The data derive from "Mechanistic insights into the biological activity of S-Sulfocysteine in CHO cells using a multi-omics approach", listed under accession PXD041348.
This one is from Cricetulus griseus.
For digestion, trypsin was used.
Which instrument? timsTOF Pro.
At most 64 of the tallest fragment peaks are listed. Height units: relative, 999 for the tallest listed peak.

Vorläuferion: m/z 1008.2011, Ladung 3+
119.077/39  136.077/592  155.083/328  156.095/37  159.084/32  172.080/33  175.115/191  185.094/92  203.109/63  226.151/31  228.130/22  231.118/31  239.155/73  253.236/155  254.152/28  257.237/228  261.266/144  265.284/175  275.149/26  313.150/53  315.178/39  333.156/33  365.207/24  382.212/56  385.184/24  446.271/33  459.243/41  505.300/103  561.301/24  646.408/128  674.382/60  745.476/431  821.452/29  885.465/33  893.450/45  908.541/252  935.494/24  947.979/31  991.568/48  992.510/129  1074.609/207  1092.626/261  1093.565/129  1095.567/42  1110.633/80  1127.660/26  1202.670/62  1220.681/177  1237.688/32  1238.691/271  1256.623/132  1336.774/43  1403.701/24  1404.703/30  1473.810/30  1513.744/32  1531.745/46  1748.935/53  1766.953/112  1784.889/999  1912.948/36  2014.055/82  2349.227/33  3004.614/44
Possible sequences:
  [TMTpro]-VLEVYTTQPGVQFYTGNFLDGTLR (confidence 0.99)
Mods: a TMTpro tag on the N-terminus; Precursor mass error: +1.4 ppm; Intensity explained: 67%; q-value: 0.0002; Protein: Aldose 1-epimerase (Galm, G3HSZ6); Residues: 268-291; Organism: Cricetulus griseus; Residues the ladder does not order: V1-E3, P9-V11, G21-R24
Fragment matches:
1784.889 → y16
136.077 → imm(Y)
745.476 → b4
155.083 → int. PG
1238.691 → b8
1092.626 → b7-H2O
908.541 → b5
1220.681 → b8-H2O
1256.623 → y11
1093.565 → y10
992.510 → y9
646.408 → b3
1766.953 → b13
2014.055 → b15-NH3
1110.633 → b7
674.382 → y6
1748.935 → b13-H2O
991.568 → b6-H2O
1531.745 → y13
459.243 → y8-H2O²⁺
1912.948 → y17
446.271 → y4
2349.227 → b18
1513.744 → y13-H2O
947.979 → y17-H2O²⁺
1404.703 → y12+i
1473.810 → b11-H2O
821.452 → y7
561.301 → y5
935.494 → y8
1403.701 → y12